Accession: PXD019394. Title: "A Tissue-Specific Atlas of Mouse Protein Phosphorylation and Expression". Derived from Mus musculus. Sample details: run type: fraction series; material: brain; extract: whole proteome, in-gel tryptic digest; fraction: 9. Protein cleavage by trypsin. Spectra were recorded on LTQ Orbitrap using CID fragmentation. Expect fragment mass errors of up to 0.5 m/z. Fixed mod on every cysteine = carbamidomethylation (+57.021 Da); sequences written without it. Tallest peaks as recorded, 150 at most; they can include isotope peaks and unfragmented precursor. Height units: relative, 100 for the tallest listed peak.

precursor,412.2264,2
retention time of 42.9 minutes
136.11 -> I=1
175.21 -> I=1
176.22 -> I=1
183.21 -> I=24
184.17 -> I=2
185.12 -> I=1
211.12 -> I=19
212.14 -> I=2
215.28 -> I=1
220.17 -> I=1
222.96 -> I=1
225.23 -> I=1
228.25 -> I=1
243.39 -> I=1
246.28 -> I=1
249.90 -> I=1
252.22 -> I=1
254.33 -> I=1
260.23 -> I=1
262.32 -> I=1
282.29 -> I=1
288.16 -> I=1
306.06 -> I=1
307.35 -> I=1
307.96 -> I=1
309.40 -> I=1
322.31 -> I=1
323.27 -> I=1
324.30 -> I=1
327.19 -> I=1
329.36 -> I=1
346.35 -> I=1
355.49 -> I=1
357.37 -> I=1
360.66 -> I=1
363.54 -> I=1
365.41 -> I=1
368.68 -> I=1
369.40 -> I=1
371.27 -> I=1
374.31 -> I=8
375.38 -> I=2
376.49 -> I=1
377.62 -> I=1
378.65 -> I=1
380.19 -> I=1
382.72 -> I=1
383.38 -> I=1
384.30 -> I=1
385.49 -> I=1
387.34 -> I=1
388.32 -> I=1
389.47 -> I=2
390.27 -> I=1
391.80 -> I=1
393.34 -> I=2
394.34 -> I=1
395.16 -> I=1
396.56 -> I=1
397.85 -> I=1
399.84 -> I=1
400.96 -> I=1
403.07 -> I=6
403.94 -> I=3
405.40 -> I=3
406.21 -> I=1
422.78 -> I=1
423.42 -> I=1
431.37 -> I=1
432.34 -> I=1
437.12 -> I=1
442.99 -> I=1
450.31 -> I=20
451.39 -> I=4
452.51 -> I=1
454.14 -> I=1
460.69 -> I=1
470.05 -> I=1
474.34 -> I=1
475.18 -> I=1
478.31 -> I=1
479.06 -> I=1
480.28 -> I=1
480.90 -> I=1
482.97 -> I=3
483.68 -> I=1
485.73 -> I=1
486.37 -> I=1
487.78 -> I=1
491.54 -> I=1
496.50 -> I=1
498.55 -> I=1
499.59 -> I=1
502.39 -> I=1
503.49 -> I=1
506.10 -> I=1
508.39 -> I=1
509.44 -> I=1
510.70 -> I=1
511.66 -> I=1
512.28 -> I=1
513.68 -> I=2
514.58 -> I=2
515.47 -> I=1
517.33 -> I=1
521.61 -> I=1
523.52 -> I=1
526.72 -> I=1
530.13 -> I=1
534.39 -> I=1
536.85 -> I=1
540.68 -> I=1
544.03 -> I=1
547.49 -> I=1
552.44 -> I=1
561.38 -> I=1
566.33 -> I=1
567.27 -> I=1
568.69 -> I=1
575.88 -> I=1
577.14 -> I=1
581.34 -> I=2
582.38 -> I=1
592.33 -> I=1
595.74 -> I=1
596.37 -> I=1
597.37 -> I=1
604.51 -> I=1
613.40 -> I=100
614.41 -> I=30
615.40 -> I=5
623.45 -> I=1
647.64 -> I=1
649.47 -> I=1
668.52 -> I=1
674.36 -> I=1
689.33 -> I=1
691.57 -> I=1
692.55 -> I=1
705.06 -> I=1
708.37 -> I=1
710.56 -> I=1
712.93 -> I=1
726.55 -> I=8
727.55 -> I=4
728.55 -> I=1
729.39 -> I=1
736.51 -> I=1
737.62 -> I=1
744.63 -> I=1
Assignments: y3 (393.34); y4 (450.31); y5 (613.40); y6 (726.55); b2 (211.12); b3 (374.31); a2 (183.21); b3 13C (375.38); y4 13C (451.39); y5 13C (614.41); y6 13C (727.55)
Match: PLYGAFR, firm
Modifications: none; Molecular formula: C40H58N10O9; Theoretical neutral mass: 822.4388 Da; Precursor error: -0.7 ppm; Matched intensity: 70%; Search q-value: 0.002; Protein match: Secretory carrier-associated membrane protein 1 (Scamp1, Q8K021); Residues: 205-211; Order not fixed by the main ion series: A5-R7